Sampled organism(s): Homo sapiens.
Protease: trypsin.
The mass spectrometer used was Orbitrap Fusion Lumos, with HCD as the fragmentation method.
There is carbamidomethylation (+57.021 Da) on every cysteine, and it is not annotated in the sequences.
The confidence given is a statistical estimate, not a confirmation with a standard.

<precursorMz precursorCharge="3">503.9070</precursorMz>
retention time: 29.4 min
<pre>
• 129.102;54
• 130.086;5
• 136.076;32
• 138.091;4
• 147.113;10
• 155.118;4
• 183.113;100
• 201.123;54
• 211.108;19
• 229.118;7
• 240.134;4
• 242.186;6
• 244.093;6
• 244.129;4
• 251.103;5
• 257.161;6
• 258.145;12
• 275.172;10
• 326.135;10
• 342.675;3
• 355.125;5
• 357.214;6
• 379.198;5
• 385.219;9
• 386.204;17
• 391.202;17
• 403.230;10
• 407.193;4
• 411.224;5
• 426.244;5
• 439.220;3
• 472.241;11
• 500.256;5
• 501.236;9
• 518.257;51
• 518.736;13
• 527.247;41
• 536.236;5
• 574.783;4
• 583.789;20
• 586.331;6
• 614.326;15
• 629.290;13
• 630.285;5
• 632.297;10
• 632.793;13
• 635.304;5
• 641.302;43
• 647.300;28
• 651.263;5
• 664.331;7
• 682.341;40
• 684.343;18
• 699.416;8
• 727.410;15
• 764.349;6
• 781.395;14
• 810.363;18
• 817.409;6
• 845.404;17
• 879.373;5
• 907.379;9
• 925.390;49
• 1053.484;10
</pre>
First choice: EVDLKDYEDQQK
Confidence: 0.99
PTMs: none | Precursor error: -0.2 ppm | Intensity explained: 72% | Neutral mass: 1508.699 Da | Order taken from the database: E1-V2
Peak identities: 129.10 is y1-H2O; 130.09 is y1-NH3; 136.08 is imm. Y; 138.09 is y2++; 147.11 is y1; 201.12 is a2; 211.11 is b2-H2O; 229.12 is b2; 242.19 is int(LK); 244.09 is int(DQ); 244.13 is int(KD); 257.16 is y2-H2O; 258.15 is y2-NH3; 275.17 is y2; 326.14 is b3-H2O; 357.21 is int(DLK); 385.22 is y3-H2O; 386.20 is y3-NH3; 403.23 is y3; 407.19 is int(KDY); 439.22 is b4-H2O; 472.24 is int(DLKD); 501.24 is y4-NH3; 518.26 is y4; 518.74 is y8-NH3++; 527.25 is y8++; 536.24 is int(KDYE); 574.78 is y9-H2O++; 583.79 is y9++; 629.29 is y5-H2O; 632.30 is y10-H2O++; 632.79 is y10-NH3++; 641.30 is y10++; 647.30 is y5; 682.34 is b6-H2O; 810.36 is y6; 845.40 is b7-H2O; 907.38 is y7-H2O; 925.39 is y7; 1053.48 is y8